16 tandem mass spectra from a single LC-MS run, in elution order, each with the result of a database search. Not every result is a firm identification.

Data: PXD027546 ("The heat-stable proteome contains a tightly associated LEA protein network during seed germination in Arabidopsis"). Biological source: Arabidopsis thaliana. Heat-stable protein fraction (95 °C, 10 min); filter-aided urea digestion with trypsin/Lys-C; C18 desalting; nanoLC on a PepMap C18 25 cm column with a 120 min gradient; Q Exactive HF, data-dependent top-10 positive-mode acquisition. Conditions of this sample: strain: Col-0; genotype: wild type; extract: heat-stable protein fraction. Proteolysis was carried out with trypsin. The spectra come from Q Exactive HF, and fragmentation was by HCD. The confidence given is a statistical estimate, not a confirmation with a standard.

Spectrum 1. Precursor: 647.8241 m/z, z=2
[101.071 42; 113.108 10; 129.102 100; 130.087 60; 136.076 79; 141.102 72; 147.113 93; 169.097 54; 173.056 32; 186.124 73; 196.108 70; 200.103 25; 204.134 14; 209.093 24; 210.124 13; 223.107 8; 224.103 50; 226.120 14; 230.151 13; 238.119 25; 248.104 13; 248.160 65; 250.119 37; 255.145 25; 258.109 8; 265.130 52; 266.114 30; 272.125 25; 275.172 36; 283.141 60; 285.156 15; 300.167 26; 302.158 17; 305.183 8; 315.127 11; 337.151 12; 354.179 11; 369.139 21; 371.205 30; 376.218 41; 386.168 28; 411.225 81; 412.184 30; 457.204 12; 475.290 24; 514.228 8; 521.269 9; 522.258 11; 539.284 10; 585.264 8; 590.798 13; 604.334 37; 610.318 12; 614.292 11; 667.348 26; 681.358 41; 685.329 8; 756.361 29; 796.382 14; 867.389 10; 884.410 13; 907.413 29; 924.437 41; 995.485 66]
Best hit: [+57.0215]-NKAQDAAQYTK, probability 0.40 or NK[+57.0215]AQDAAQYTK, probability 0.35
The site of the modification is ambiguous.
Fragment annotation (first sequence):
y1 147.113
y2 248.160
y3 411.225
y4 539.284
y5 610.318
y6 681.358
y7 796.382
y8 924.437
y9 995.485
b2 300.167
b3 371.205
b5 614.292
b6 685.329
b7 756.361
b8 884.410
y1-H2O 129.102
y1-NH3 130.087
y2-H2O 230.151
y4-H2O 521.269
y4-NH3 522.258
y8-NH3 907.413
b2-NH3 283.141
b3-NH3 354.179
b8-NH3 867.389
int. AQ 200.103
int. DAA 258.109
int. AQD 315.127
int. AQDA 386.168
immonium Q 101.071
immonium Y 136.076

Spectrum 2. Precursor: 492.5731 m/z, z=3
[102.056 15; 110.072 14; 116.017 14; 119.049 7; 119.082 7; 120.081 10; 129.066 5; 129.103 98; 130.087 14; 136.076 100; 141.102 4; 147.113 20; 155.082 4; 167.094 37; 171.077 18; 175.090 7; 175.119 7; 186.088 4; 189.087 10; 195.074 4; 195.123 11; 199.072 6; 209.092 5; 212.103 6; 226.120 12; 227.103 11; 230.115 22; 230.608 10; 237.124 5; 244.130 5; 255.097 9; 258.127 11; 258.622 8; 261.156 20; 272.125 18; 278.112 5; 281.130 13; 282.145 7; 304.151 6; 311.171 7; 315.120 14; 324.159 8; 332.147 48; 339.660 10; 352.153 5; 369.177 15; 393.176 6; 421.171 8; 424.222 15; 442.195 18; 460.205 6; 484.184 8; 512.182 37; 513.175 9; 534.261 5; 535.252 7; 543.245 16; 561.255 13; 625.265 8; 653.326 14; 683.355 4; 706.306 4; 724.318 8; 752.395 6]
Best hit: HH[+57.0215]QTYVTQYNK, probability 0.35 or H[+57.0215]HQTYVTQYNK, probability 0.25 or [+57.0215]-HHQTYVTQYNK, probability 0.10
The site of the modification is ambiguous.
Fragment annotation (first sequence):
y1 147.113
y2 261.156
y3 424.222
y5 653.326
y6 752.395
b2 332.147
b3 460.205
b3++ 230.608
b4 561.255
b4++ 281.130
b5 724.318
y1-H2O 129.103
y1-NH3 130.087
y2-NH3 244.130
y4-NH3 535.252
b3-H2O 442.195
b4-H2O 543.245
b4-H2O++ 272.125
b5-H2O 706.306
a2 304.151
int. QT-H2O 212.103
int. QT 230.115
int. YN 278.112
int. QTY 393.176
immonium H 110.072
immonium Y 136.076

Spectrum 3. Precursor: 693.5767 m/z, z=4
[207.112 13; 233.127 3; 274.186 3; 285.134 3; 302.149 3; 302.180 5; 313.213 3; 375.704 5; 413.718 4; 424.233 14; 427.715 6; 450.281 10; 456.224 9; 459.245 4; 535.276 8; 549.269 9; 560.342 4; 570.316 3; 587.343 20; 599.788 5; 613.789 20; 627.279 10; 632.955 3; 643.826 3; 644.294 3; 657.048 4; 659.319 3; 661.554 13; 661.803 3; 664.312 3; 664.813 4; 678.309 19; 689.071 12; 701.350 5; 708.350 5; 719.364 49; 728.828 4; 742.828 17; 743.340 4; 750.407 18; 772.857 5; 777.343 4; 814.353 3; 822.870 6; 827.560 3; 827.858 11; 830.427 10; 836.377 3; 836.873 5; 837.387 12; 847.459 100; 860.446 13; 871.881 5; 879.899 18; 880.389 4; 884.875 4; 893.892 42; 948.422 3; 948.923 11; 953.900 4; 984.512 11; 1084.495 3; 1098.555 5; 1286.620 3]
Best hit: RRPGGGSGEGWEEESTNHPYHFRK picked at isotope +1, probability 0.99
Modified residues: none
Residues whose order the peaks leave open: P3-E9, S15-T16, F22-K24
Fragment annotation:
y3 450.281
y4 587.343
y5 750.407
y5++ 375.704
y6 847.459
y6++ 424.233
y7 984.512
y8 1098.555
y10 1286.620
y10++ 643.826
y11++ 708.350
y12++ 772.857
y13++ 837.387
b2 313.213
b9++ 427.715
b10++ 456.224
b11++ 549.269
b12++ 613.789
b13++ 678.309
b14++ 742.828
b16++ 836.873
b17++ 893.892
y4-NH3 570.316
y6-NH3 830.427
b15-H2O++ 777.343
b16-H2O++ 827.858
b17-H2O++ 884.875
b18-NH3++ 953.900
parent-NH3++++ 689.071
int. HF 285.134
int. PYHFR 701.350

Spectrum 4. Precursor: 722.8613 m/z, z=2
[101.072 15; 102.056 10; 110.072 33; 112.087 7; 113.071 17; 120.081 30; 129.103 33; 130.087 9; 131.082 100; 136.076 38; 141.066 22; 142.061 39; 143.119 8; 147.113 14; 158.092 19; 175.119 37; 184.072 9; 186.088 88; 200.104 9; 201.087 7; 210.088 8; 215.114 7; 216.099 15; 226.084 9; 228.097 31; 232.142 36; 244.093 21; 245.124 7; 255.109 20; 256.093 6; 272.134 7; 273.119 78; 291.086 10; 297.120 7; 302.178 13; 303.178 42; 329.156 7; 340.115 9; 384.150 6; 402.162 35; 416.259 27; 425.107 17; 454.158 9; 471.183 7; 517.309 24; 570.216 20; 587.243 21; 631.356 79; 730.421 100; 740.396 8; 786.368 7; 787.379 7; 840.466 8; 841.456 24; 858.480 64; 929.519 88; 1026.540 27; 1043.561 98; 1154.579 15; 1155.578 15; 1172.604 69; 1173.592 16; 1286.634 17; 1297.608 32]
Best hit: [+57.0215]-TNENAQVNTLAGR, probability 0.60
Fragment annotation:
y1 175.119
y2 232.142
y3 303.178
y4 416.259
y5 517.309
y6 631.356
y7 730.421
y8 858.480
y9 929.519
y10 1043.561
y11 1172.604
b2 273.119
b3 402.162
b5 587.243
y1-NH3 158.092
y2-NH3 215.114
y8-H2O 840.466
y8-NH3 841.456
y10-NH3 1026.540
y11-NH3 1155.578
b2-H2O 255.109
b2-NH3 256.093
b3-H2O 384.150
b5-NH3 570.216
a1 131.082
a2 245.124
int. NA 186.088
int. AQ 200.104
int. NT 216.099
int. NE-H2O 226.084
int. NE 244.093
immonium Q 101.072
immonium E 102.056
immonium R-NH3 112.087

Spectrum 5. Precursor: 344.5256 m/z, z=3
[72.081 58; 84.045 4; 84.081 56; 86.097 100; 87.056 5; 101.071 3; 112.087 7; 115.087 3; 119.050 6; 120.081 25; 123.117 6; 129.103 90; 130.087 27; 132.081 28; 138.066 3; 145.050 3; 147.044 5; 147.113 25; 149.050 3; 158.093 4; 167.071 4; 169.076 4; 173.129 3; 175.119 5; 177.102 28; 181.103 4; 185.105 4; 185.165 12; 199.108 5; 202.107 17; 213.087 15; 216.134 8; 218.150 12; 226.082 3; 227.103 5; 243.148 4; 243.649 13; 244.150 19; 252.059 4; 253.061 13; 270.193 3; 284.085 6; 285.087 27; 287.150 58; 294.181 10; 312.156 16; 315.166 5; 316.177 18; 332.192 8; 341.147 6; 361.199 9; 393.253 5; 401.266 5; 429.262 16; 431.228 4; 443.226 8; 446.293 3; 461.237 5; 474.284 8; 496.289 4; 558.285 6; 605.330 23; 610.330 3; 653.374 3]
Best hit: [+57.0215]-FRLPENAK, probability 0.60
Fragment annotation:
y1 147.113
y2 218.150
y3 332.192
y4 461.237
y5 558.285
b2 361.199
b2++ 181.103
b3 474.284
b7++ 443.226
y1-H2O 129.103
y1-NH3 130.087
y3-NH3 315.166
a1 177.102
a3 446.293
int. PEN 341.147
int. RLPE 496.289
immonium E-H2O 84.045
immonium K-NH3 84.081
immonium L/I 86.097
immonium N 87.056
immonium R-NH3 112.087
immonium F 120.081

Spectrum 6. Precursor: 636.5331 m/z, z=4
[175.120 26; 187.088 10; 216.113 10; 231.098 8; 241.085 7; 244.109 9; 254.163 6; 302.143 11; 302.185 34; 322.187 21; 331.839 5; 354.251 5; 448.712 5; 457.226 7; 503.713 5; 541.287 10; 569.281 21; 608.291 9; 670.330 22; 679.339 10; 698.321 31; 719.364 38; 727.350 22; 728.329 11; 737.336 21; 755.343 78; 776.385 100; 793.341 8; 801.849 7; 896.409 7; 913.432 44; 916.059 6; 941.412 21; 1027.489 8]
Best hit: RPGGGSGEGWEEESTNHPYH[+57.0215]FR, probability 0.55 or RPGGGSGEGWEEESTNH[+57.0215]PYHFR, probability 0.20
The site of the modification is ambiguous.
Fragment annotation (first sequence):
y1 175.120
y2 322.187
y4 679.339
y5 776.385
y6 913.432
y6++ 457.226
y7 1027.489
y9++ 608.291
y11++ 737.336
y12++ 801.849
b2 254.163
b7 569.281
b8 698.321
b9 755.343
b10 941.412
y6-NH3 896.409
y6-NH3++ 448.712
y11-H2O++ 728.329
y12-NH3++ 793.341
a7 541.287
a8 670.330
a9 727.350
int. GW-CO 216.113
int. GW 244.109

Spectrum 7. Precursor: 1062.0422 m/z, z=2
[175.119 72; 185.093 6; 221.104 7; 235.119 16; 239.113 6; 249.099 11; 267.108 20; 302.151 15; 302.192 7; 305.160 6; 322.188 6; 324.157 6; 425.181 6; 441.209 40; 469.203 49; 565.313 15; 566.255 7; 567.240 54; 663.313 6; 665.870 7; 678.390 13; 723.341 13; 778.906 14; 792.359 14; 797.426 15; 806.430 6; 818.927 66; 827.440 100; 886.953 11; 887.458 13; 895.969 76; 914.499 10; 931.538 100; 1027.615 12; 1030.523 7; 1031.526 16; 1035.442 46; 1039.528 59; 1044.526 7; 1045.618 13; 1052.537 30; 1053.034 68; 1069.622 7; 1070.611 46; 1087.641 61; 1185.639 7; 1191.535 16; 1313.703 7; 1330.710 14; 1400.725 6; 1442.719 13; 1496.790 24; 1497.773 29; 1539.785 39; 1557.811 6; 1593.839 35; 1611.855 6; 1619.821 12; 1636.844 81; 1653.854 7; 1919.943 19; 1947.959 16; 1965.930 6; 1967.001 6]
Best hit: TTEHPPEQDRPGVIGSVFR picked at isotope +1, probability 0.99
Modified residues: none
Residues whose order the peaks leave open: Q8-D9, P11-V13, G15-V17
Fragment annotation:
y1 175.119
y2 322.188
y5 565.313
y6 678.390
y9 931.538
y10 1087.641
y12 1330.710
y12++ 665.870
y14++ 778.906
y15 1653.854
y15++ 827.440
y16++ 895.969
y17 1919.943
b4 469.203
b5 566.255
b6 663.313
b7 792.359
b9 1035.442
b10 1191.535
b18 1947.959
y2-NH3 305.160
y9-NH3 914.499
y10-H2O 1069.622
y10-NH3 1070.611
y11-NH3 1185.639
y12-NH3 1313.703
y13-NH3 1442.719
y15-NH3 1636.844
y15-NH3++ 818.927
y16-H2O++ 886.953
y16-NH3++ 887.458
b2-H2O 185.093
b14-H2O 1539.785
a4 441.209
parent-H2O++ 1052.537
parent-NH3++ 1053.034
int. HP 235.119
int. EH-CO 239.113
int. EH-H2O 249.099
int. EH 267.108
int. PPE 324.157
int. PPEQD 567.240
int. PPEQDR 723.341

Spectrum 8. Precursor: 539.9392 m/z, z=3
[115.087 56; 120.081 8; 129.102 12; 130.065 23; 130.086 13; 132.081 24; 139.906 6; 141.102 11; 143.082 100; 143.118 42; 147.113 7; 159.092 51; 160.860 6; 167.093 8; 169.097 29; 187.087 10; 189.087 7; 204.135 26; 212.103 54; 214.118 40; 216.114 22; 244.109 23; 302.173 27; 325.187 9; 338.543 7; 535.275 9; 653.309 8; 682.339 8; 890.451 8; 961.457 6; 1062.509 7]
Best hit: AAAVGWTAAHFTTE[+57.0215]K, probability 0.70
Fragment annotation:
y1 147.113
y2++ 167.093
y4 535.275
y5 682.339
y7 890.451
y8 961.457
y9 1062.509
y11++ 653.309
b2 143.082
b3 214.118
y1-H2O 129.102
y1-NH3 130.086
a2 115.087
int. GW-CO 216.114
int. GW 244.109
immonium F 120.081
immonium W 159.092

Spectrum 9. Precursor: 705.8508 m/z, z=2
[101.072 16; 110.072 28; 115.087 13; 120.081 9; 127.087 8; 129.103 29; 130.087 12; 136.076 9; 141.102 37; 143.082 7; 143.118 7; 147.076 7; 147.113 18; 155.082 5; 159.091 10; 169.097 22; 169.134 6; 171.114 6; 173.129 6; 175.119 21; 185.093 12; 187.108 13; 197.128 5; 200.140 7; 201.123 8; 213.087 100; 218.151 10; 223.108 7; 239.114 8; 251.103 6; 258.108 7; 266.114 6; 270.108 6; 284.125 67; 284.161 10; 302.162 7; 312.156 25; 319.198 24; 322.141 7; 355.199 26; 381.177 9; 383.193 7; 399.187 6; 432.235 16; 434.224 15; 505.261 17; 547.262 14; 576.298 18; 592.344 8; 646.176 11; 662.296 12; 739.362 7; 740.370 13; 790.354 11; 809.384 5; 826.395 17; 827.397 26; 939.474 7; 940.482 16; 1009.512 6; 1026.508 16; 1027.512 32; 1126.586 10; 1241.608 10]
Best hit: APDVSLSYAADTAK picked at isotope +2, probability 0.90
Modified residues: none
Residues whose order the peaks leave open: A1-P2
Fragment annotation:
y1 147.113
y2 218.151
y3 319.198
y4 434.224
y5 505.261
y6 576.298
y7 739.362
y8 826.395
y9 939.474
y10 1026.508
b2 169.097
b3 284.125
b4 383.193
y1-H2O 129.103
y1-NH3 130.087
y2-H2O 200.140
y2-NH3 201.123
b3-H2O 266.114
a2 141.102
a4 355.199
int. AAD 258.108
int. PDV 312.156
int. SYA 322.141
int. PDVS 399.187
immonium Y 136.076
y7 isotope 740.370
y8 isotope 827.397
y9 isotope 940.482
y10 isotope 1027.512

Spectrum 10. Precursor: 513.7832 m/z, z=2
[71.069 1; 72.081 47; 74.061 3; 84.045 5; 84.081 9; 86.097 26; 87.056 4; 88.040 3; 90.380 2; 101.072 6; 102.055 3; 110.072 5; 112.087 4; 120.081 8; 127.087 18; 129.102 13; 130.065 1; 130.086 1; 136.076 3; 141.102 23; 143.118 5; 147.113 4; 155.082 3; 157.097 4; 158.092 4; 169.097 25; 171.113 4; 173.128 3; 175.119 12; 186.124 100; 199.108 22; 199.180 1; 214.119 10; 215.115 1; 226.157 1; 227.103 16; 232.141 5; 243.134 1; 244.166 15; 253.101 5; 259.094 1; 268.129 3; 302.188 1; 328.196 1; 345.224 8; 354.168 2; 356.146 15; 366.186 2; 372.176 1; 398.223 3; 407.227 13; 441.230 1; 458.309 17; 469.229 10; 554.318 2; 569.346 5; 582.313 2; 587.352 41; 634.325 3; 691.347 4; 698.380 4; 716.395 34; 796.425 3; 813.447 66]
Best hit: NVPEELLGR, probability 0.99
Modified residues: none
Peptide ends: one end was not made by the enzyme
Residues whose order the peaks leave open: N1-V2
Fragment annotation:
y1 175.119
y2 232.141
y3 345.224
y4 458.309
y5 587.352
y6 716.395
y7 813.447
y7++ 407.227
b2 214.119
y1-NH3 158.092
y2-NH3 215.115
y3-NH3 328.196
y5-H2O 569.346
y6-H2O 698.380
y7-NH3 796.425
y7-H2O++ 398.223
a1 87.056
a2 186.124
int. LG-CO 143.118
int. LG 171.113
int. PE-CO 199.108
int. PE 227.103
int. EL 243.134
int. EE 259.094
int. EEL-H2O 354.168
int. PEE 356.146
int. EEL 372.176
int. PEEL 469.229
int. PEELL 582.313
immonium V 72.081
immonium E-H2O 84.045
immonium L/I 86.097
immonium E 102.055
immonium R-NH3 112.087

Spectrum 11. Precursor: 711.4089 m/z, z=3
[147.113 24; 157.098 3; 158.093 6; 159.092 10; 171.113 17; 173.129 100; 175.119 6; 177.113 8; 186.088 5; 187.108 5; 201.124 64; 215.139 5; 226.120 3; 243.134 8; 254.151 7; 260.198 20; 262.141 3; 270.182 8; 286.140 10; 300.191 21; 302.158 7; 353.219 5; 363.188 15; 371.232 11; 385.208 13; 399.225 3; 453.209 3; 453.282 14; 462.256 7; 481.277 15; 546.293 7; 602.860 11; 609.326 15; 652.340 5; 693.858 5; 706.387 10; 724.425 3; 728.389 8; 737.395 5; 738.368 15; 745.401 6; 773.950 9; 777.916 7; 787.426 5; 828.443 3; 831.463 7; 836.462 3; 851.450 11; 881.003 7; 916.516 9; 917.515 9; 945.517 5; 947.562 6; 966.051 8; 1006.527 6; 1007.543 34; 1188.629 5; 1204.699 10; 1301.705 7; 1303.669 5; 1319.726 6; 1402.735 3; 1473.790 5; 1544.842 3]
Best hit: TVVAVDVKDTRPGYVATVLK picked at isotope +1, probability 0.99
Modified residues: none
Residues whose order the peaks leave open: T1-V2, T10-R11, P12-A16, T17-V18
Fragment annotation:
y1 147.113
y2 260.198
y9 947.562
y11 1204.699
y11++ 602.860
y12 1319.726
y13++ 724.425
y14++ 773.950
y15++ 831.463
y16++ 881.003
y17++ 916.516
y18++ 966.051
b2 201.124
b3 300.191
b4 371.232
b16++ 836.462
y12-H2O 1301.705
b4-H2O 353.219
a2 173.129
int. VA 171.113
int. VVA 270.182
int. AVD 286.140
int. VAVD 385.208

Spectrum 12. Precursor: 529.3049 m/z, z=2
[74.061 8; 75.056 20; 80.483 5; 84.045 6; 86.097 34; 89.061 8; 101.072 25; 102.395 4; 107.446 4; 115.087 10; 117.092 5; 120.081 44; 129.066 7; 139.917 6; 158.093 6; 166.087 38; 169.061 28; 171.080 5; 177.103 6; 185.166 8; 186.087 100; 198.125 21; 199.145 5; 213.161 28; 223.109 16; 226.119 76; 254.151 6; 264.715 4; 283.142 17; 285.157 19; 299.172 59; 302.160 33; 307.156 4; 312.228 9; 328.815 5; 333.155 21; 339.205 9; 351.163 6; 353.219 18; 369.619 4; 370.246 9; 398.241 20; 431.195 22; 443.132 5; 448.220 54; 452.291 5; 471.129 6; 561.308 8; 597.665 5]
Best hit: GQLVVIPQGF, probability 0.99
Modified residues: none
Peptide ends: one end was not made by the enzyme
Residues whose order the peaks leave open: G1-Q2
Fragment annotation:
y1 166.087
y2 223.109
y3 351.163
y4 448.220
y5 561.308
b2 186.087
b3 299.172
b4 398.241
y3-H2O 333.155
y4-NH3 431.195
b2-NH3 169.061
a2 158.093
a4 370.246
int. LV-CO 185.166
int. PQ-CO 198.125
int. VV 199.145
int. LV 213.161
int. PQ 226.119
int. PQG 283.142
int. LVV 312.228
int. IPQ 339.205
immonium Q-NH3 84.045
immonium L/I 86.097
immonium Q 101.072
immonium F 120.081

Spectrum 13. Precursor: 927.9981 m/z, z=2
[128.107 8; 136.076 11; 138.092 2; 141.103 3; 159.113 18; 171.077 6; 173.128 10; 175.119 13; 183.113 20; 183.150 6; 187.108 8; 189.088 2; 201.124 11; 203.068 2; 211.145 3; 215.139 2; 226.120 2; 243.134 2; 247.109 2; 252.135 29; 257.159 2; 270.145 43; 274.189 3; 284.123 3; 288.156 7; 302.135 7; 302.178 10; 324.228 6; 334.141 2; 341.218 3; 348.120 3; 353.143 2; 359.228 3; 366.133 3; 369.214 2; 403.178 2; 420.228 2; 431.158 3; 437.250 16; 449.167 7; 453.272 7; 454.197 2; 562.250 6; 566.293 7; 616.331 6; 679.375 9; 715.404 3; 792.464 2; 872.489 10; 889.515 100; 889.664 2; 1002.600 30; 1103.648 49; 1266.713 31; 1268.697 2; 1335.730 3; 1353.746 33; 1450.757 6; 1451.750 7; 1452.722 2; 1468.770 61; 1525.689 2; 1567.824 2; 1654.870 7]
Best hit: VTSVN[+0.9840]SYTLPILEYVR, probability 0.99
Modified residues: deamidation on N5
Residues whose order the peaks leave open: V1-T2
Fragment annotation:
y1 175.119
y2 274.189
y3 437.250
y4 566.293
y5 679.375
y6 792.464
y7 889.515
y8 1002.600
y9 1103.648
y10 1266.713
y11 1353.746
y12 1468.770
y14 1654.870
b2 201.124
b3 288.156
y2-NH3 257.159
y3-NH3 420.228
y7-NH3 872.489
y11-H2O 1335.730
y12-H2O 1450.757
y12-NH3 1451.750
b2-H2O 183.113
b3-H2O 270.145
b4-H2O 369.214
a2 173.128
int. SV-CO 159.113
int. TS-H2O 171.077
int. LP-CO 183.150
int. SV 187.108
int. TS 189.088
int. N[+0.9840]S 203.068
int. LP 211.145
int. TL 215.139
int. LE 243.134
int. SVN[+0.9840]-H2O 284.123
int. SVN[+0.9840] 302.135
int. LPI 324.228
int. PILE 453.272
int. PILEY 616.331
int. PILEYV 715.404
immonium Y 136.076

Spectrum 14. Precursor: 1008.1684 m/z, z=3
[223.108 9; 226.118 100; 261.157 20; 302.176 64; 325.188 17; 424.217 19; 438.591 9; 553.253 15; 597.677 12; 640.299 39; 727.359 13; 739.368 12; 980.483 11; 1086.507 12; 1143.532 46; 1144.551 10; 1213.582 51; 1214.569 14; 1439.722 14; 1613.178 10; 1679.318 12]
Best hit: VGGWSPISNVTDPQVVEIGEFAVSEYNK picked at isotope +1, probability 0.90
Modified residues: none
Residues whose order the peaks leave open: V1-D12, P13-I18, E20-A22, N27-K28
Fragment annotation:
y2 261.157
y3 424.217
y4 553.253
y5 640.299
y6 739.368
y9 1086.507
y10 1143.532
b12 1213.582
b10-NH3 980.483
int. PQ 226.118
int. PQV 325.188

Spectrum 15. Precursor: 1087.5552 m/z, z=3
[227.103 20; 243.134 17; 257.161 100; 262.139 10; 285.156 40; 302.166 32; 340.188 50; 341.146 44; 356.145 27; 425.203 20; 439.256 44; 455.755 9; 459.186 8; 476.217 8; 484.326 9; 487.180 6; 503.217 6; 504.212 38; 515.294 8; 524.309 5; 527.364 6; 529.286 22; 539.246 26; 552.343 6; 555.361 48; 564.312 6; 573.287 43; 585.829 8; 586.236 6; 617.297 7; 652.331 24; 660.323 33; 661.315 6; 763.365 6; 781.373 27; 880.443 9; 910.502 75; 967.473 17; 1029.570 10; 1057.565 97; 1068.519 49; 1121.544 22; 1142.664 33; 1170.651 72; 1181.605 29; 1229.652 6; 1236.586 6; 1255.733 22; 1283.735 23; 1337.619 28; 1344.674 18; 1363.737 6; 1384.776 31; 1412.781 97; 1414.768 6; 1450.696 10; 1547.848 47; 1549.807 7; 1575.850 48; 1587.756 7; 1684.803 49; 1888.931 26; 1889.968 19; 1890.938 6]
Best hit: RTLLAPEEFLLEYPNEYITSVELNYDK picked at isotope +1, probability 0.99
Modified residues: none
Residues whose order the peaks leave open: R1-L4, P6-E8, N15-E16, D26-K27
Fragment annotation:
y2 262.139
y3 425.203
y4 539.246
y5 652.331
y6 781.373
y7 880.443
y8 967.473
y9 1068.519
y10 1181.605
y11 1344.674
y13 1587.756
y14 1684.803
b4 484.326
b5 555.361
b8 910.502
b8++ 455.755
b9 1057.565
b9++ 529.286
b10 1170.651
b10++ 585.829
b11 1283.735
b12 1412.781
b13 1575.850
y6-H2O 763.365
a5 527.364
a9 1029.570
a10 1142.664
a11 1255.733
a12 1384.776
a13 1547.848
int. PE 227.103
int. LE 243.134
int. PNE 341.146
int. PEE 356.145
int. PEEF 503.217
int. EYPN 504.212
int. PNEYI 617.297

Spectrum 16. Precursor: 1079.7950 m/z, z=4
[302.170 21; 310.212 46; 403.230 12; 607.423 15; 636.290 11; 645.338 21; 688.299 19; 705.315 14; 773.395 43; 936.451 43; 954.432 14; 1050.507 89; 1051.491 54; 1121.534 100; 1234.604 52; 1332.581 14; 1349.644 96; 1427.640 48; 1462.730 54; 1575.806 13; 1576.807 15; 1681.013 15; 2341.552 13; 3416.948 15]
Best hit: GDVFANTPGSAHWIYN[+0.9840]SGEQPLVIIALLDIANYQNQLDR picked at isotope +2, probability 0.65 or GDVFANTPGSAHWIYNSGEQ[+0.9840]PLVIIALLDIANYQNQLDR picked at isotope +2, probability 0.15 or GDVFAN[+0.9840]TPGSAHWIYNSGEQPLVIIALLDIANYQNQLDR picked at isotope +2, probability 0.05 or GDVFANTPGSAHWIYNSGEQPLVIIALLDIANYQNQLDR picked at isotope +3, probability 0.05
The 1 Da shift has two readings: isotope or deamidation.
Fragment annotation (first sequence):
y3 403.230
y5 645.338
y6 773.395
y7 936.451
y8 1050.507
y9 1121.534
y10 1234.604
y11 1349.644
y12 1462.730
y13 1575.806
b7 705.315
b7-NH3 688.299
int. PLV 310.212
int. PGSAHW 636.290
y13 isotope 1576.807